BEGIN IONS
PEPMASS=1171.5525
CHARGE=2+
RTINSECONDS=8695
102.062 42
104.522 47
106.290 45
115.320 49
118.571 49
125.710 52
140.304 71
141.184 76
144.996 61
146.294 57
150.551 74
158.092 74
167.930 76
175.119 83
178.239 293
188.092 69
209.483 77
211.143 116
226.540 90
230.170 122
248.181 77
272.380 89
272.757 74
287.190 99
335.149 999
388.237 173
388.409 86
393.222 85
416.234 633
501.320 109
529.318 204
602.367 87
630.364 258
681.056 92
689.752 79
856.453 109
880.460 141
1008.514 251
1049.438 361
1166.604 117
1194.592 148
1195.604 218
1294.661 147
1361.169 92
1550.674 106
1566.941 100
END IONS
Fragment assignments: 335.149 y2+; 416.234 b2+; 1049.438 y8+; 630.364 b4+; 1008.514 b7+; 1195.604 b8+ isotope; 529.318 b3+; 388.237 a2+; 1194.592 b8+; 880.460 b6+; 230.170 tag ion; 1166.604 a8+; 211.143 internal PL; 501.320 a3+; 287.190 b1+; 602.367 a4+; 175.119 y1+; 158.092 y1-NH3+
Best hit: [TMT6plex]-GEITYSQWVPLMEEDC[Carbamidomethyl]R
Chance of being right: 0.99
Runners-up: none
Molecular formula: C99[13C]4H157N24[15N]O33S2
Monoisotopic mass: 2341.0922 Da
Intensity explained: 64%
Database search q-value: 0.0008
Species: Felis catus
Residues whose order the peaks leave open: Y5-S6, P10-D15

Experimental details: Sampled organism(s): Felis catus. Sample details: material: kidney cortex. Cleaved with trypsin. Mass spectrometer: Orbitrap Fusion Lumos.